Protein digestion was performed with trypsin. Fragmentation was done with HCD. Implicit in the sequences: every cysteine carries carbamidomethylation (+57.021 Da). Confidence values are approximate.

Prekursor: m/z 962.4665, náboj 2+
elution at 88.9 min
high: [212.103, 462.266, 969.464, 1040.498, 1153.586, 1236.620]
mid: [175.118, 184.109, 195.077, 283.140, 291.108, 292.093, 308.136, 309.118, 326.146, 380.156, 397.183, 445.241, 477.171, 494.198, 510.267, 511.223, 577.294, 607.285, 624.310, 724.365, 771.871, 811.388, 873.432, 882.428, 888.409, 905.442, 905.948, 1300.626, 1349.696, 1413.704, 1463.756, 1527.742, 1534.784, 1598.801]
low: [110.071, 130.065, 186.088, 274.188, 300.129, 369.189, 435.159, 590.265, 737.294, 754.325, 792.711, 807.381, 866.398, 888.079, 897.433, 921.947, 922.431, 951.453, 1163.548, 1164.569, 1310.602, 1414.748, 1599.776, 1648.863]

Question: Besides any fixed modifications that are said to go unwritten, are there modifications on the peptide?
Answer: Yes, it is modified: oxidation on M7.

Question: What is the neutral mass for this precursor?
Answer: 1922.918 Da, found by subtracting 1.00728 from the m/z and multiplying the difference by 2.

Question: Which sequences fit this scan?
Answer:
  NPNANLM(ox)LASASFDSTVR | very high

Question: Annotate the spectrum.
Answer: {"1040.50": "y10", "1153.59": "y11", "969.46": "y9", "1236.62": "y12-CH4SO", "462.27": "y4", "212.10": "b2", "1300.63": "y12", "882.43": "y8", "397.18": "b4", "445.24": "y4-NH3", "811.39": "y7", "1534.78": "y15-CH4SO", "1463.76": "y14-CH4SO", "175.12": "y1", "309.12": "b3-NH3", "607.29": "b6-NH3", "380.16": "b4-NH3", "1527.74": "y14", "494.20": "b5-NH3", "326.15": "b3", "724.37": "y6", "1413.70": "y13", "195.08": "b2-NH3", "1598.80": "y15", "308.14": "b3-H2O", "184.11": "a2", "511.22": "b5", "905.95": "y17 2+ isotope", "577.29": "y5", "624.31": "b6", "283.14": "internal-PNA", "905.44": "y17 2+", "510.27": "internal-PNANL", "186.09": "internal-NA", "754.33": "b7-NH3", "369.19": "a4", "300.13": "internal-NAN", "274.19": "y2", "951.45": "y9-H2O"}

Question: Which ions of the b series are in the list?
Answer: b2, b3, b4, b5 and b6.

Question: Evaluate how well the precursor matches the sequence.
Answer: m/z (calc) = 962.4651; error = +1.5 ppm.

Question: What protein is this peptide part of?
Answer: F-box-like/WD repeat-containing protein TBL1XR1 (Tbl1xr1, Q8BHJ5), residues 408 to 425.

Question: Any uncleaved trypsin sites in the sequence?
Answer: No missed cleavages.